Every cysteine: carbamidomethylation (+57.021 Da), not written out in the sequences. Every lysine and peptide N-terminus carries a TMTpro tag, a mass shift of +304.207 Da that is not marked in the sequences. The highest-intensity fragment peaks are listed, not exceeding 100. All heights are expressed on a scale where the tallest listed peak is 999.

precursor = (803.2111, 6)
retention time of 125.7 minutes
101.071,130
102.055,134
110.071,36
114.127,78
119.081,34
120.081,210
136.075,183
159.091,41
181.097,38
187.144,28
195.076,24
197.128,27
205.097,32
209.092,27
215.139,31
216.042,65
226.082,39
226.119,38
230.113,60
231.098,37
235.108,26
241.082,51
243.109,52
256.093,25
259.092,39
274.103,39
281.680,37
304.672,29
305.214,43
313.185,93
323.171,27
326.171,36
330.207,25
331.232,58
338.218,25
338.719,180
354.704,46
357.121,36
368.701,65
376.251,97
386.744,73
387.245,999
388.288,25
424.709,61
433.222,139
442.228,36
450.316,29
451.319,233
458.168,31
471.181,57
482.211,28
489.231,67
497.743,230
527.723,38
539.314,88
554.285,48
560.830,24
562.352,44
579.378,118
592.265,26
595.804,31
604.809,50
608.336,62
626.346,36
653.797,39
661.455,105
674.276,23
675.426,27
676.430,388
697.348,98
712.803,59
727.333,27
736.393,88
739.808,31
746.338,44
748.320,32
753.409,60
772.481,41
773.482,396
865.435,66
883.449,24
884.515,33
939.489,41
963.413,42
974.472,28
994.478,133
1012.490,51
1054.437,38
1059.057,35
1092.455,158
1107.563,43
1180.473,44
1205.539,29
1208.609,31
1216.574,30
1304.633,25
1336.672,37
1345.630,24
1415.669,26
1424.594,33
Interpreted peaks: [(451.319, "y1"), (579.378, "y2"), (676.430, "y3"), (338.719, "y3²⁺"), (773.482, "y4"), (387.245, "y4²⁺"), (1059.057, "y15²⁺"), (376.251, "b1"), (539.314, "b2"), (963.413, "b5"), (1092.455, "b6"), (1205.539, "b7"), (562.352, "y2-NH3"), (281.680, "y2-NH3²⁺"), (330.207, "y3-NH3²⁺"), (884.515, "y5-NH3"), (608.336, "b3-H3PO4"), (736.393, "b4-H3PO4"), (865.435, "b5-H3PO4"), (994.478, "b6-H3PO4"), (1107.563, "b7-H3PO4"), (1208.609, "b8-H3PO4"), (1336.672, "b9-H3PO4"), (187.144, "internal IT-CO"), (197.128, "internal IT-H2O"), (205.097, "internal GF"), (215.139, "internal IT"), (226.119, "internal QP"), (230.113, "internal TQ"), (231.098, "internal ET"), (241.082, "internal EE-H2O"), (243.109, "internal QN"), (256.093, "internal TGD-H2O"), (259.092, "internal EE"), (274.103, "internal TGD"), (323.171, "internal QPP"), (357.121, "internal LY[Phospho]"), (458.168, "internal TLY[Phospho]"), (101.071, "Q immonium"), (102.055, "E immonium"), (110.071, "H immonium"), (120.081, "F immonium"), (136.075, "Y immonium"), (216.042, "Y(ph) immonium"), (305.214, "tag ion")]
Sequence: AYS[Phospho]QEEITQGFEETGDTLY[Phospho]APYSTHFQLQNQPPQK, likely, 65% or AYS[Phospho]QEEITQGFEETGDTLYAPY[Phospho]STHFQLQNQPPQK, long shot, 15% or other, long shot, 20%
Positional isomers that this scan does not fully resolve.
Measured neutral mass: 4813.223 Da

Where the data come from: Origin (species): Homo sapiens. Recorded for this sample: strain: Panc 04.03; material: pancreatic cancer cells. Protein cleavage by trypsin. The instrument was Orbitrap Exploris 480, and the fragmentation method was HCD.